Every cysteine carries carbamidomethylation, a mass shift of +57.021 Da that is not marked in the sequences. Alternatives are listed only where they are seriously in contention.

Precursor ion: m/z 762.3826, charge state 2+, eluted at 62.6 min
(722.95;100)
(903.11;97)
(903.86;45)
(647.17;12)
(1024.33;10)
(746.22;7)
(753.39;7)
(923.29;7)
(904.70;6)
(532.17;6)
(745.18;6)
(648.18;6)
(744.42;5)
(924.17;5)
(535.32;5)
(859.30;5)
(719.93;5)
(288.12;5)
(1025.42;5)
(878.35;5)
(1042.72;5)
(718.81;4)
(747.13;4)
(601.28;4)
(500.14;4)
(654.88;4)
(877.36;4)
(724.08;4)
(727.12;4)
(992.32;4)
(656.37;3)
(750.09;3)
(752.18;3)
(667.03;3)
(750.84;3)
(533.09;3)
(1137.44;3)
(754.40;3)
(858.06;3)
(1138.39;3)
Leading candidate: GSLEITYLDEDLR
Chance of being right: 90%
Elemental formula: C66H106N16O25; Precursor mass error: -0.6 ppm; Stretches of unproven order: G1-E4, Y7-L8, E10-D11, L12-R13
Annotation: 288.12 -> y2 +LR | 532.17 -> y4 +ED | 647.17 -> y5 +D | 923.29 -> y7 +YL | 1024.33 -> y8 +T | 1137.44 -> y9 +I | 500.14 -> b5 | 601.28 -> b6 +T | 877.36 -> b8 +YL | 992.32 -> b9 +D | 746.22 -> b7-H2O | 859.30 -> b8-H2O | 753.39 -> precursor-H2O^2 | 648.18 -> y5 M+1 | 747.13 -> b7-H2O M+1 | 1025.42 -> y8 M+1

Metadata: The digestion used trypsin. Ions fragmented via CID. Fragment m/z values are accurate only to about 0.5.